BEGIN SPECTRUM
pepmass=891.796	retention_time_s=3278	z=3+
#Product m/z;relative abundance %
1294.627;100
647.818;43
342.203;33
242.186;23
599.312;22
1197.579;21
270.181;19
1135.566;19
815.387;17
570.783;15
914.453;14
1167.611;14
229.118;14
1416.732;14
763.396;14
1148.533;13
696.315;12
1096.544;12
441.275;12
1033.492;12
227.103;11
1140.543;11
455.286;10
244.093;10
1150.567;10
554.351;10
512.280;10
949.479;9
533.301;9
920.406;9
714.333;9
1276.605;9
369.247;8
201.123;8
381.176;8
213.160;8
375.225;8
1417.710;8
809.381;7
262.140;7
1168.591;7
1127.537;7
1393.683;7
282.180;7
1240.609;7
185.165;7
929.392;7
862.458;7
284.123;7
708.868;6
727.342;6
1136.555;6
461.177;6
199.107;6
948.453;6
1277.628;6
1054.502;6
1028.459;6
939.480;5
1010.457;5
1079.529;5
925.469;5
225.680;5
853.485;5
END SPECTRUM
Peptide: LDILVNNAADGALVPGPEVTDSHLDK
Reliability: very high
Mods: none; Elemental formula: C116H189N31O41; Bonds covered: 18 of 25; Neutral mass: 2672.366 Da; Order not shown by the fragments: L1-D2, N6-A8, A9-G11, P17-E18, D25-K26
Peak assignments: 185.165 internal LV-CO | 199.107 internal PE-CO | 201.123 a2 | 213.160 internal LV | 227.103 internal PE | 229.118 b2 | 244.093 internal ADG | 262.140 y2 | 284.123 internal GPE | 342.203 b3 | 375.225 y3 | 381.176 internal PGPE | 455.286 b4 | 512.280 y4 | 554.351 b5 | 570.783 y10(2+) | 599.312 y5 | 647.818 y12(2+) | 714.333 y6 | 815.387 y7 | 853.485 b8 | 914.453 y8 | 1079.529 b11-NH3 | 1096.544 b11 | 1140.543 y10 | 1150.567 b12-NH3 | 1167.611 b12 | 1197.579 y11 | 1276.605 y12-H2O | 1294.627 y12 | 1393.683 y13

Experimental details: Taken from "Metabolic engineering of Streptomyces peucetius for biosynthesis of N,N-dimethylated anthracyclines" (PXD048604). Source organism: Streptomyces peucetius subsp. caesius. Digest: trypsin. Measured on Q Exactive HF (HCD).